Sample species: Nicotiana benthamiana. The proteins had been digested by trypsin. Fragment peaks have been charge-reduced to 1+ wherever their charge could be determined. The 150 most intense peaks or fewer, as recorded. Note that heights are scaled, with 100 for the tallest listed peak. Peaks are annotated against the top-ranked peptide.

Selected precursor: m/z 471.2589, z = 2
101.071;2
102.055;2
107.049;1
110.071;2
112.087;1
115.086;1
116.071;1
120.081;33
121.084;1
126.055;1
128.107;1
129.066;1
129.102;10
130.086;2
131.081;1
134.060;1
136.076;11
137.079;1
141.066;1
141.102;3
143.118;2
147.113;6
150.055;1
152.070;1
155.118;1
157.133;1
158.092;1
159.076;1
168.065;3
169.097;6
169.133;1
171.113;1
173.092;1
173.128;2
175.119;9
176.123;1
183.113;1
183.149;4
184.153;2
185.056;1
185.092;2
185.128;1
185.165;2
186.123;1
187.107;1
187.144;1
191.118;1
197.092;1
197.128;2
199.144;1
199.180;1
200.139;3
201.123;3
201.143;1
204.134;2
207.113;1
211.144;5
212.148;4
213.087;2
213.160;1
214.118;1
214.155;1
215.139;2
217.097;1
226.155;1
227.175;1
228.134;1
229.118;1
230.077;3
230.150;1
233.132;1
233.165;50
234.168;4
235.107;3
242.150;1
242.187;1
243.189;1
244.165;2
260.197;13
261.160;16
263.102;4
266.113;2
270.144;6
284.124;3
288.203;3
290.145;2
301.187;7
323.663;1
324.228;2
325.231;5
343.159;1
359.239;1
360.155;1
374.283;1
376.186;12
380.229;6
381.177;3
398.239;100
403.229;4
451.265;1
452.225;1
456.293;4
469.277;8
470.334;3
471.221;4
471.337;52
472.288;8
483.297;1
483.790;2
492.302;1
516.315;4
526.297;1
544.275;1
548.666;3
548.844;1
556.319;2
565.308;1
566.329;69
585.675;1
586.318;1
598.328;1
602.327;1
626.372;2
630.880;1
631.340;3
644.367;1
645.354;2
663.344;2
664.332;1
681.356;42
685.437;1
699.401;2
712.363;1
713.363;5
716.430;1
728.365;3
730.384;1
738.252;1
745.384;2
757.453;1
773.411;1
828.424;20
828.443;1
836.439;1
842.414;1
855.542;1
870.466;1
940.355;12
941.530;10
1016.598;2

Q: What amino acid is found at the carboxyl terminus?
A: Lysine (K).

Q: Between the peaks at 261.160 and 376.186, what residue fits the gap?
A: gap=115.026; residue=aspartate (D); residue mass=115.027

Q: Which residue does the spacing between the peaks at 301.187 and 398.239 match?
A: Between the peaks lies a gap of 97.052, matching proline (P), for which the residue mass is 97.053.

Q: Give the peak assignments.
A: 120.081: imm F; 121.084: imm F iso1; 129.102: y1-H2O; 130.086: y1-NH3; 141.102: internal-PA-CO; 147.113: y1; 169.097: internal-PA; 185.092: internal-DP-CO; 186.123: y2-H2O; 187.107: y2-NH3; 204.134: y2; 213.087: internal-DP; 233.165: a2; 234.168: a2 iso1; 235.107: internal-FD-CO; 261.160: b2; 263.102: internal-FD; 284.124: internal-DPA; 301.187: y3; 360.155: internal-FDP; 376.186: b3; 380.229: y4-H2O; 381.177: internal-DPAP; 398.239: y4; 469.277: y5; 544.275: b5; 566.329: y6; 663.344: y7-H2O; 664.332: y7-NH3; 681.356: y7; 828.424: y8

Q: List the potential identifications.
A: IFDPAPPGK
Est. probability: 99%
Competing matches: none in contention

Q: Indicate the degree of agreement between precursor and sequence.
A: The calculated m/z is 471.2582, so the error is +1.5 ppm.

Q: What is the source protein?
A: RNA helicase (LOC104221588, A0A1U7W9P5, Nicotiana sylvestris), residues 820 to 828 (shared; other genes: 2).

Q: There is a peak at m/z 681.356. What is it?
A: The peak at m/z 681.356 is y7: the last 7 residues (DPAPPGK), charge 1+.

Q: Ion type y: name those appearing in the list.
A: y1, y2, y3, y4, y5, y6, y7 and y8.